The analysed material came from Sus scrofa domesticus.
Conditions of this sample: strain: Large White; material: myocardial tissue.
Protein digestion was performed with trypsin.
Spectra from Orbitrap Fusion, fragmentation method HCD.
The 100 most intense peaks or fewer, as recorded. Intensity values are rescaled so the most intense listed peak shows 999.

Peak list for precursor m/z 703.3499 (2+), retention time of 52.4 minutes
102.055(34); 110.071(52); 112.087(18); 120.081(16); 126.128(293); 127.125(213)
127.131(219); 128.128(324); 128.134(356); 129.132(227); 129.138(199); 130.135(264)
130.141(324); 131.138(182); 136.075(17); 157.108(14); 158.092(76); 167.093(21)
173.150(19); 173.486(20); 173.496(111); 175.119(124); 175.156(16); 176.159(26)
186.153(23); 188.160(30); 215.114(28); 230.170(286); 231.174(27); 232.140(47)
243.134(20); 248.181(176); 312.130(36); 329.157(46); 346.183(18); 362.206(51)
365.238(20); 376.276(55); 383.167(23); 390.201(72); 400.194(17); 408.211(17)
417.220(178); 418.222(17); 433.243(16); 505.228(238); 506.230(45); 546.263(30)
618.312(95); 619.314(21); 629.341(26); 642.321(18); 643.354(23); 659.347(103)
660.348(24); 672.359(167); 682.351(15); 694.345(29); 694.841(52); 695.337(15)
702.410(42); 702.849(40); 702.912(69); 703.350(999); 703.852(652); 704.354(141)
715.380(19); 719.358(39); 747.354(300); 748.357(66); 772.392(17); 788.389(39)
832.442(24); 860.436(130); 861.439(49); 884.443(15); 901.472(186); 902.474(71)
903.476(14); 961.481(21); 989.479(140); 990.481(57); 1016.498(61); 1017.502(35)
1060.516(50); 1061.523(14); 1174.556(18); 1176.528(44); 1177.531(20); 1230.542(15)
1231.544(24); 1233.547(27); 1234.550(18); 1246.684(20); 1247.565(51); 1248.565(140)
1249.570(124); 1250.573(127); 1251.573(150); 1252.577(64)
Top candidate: [+229.1629]-C[+57.0215]DLELEANGR, 99%
Calculated monoisotopic mass: 1404.6870 Da | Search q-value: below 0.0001 | Taxon: Sus scrofa
Assignments:
175.119,y1 +R
232.140,y2 +G
346.183,y3 +N
417.220,y4 +A
546.263,y5 +E
659.347,y6 +L
788.389,y7 +E
901.472,y8 +L
1016.498,y9 +D
390.201,b1 +[+229.1629]-C[+57.0215]
505.228,b2 +D
618.312,b3 +L
747.354,b4 +E
860.436,b5 +L
989.479,b6 +E
1060.516,b7 +A
1174.556,b8 +N
157.108,y1-H2O
158.092,y1-NH3
215.114,y2-NH3
329.157,y3-NH3
400.194,y4-NH3
642.321,y6-NH3
884.443,y8-NH3
362.206,a1
719.358,a4
832.442,a5
961.481,a6
694.345,precursor-H2O^2
694.841,precursor-NH3^2
703.350,precursor^2
243.134,LE internal
102.055,imm E
112.087,imm R-NH3
230.170,tag ion
126.128,reporter ion
127.125,reporter ion
127.131,reporter ion
128.128,reporter ion
128.134,reporter ion
129.132,reporter ion
129.138,reporter ion
130.135,reporter ion
130.141,reporter ion
131.138,reporter ion
231.174,tag ion M+1
418.222,y4 M+1
506.230,b2 M+1
619.314,b3 M+1
660.348,y6 M+1
695.337,precursor-NH3^2 M+1
703.852,precursor^2 M+1
704.354,precursor^2 M+2
748.357,b4 M+1
861.439,b5 M+1
902.474,y8 M+1
903.476,y8 M+2
990.481,b6 M+1
1017.502,y9 M+1
1061.523,b7 M+1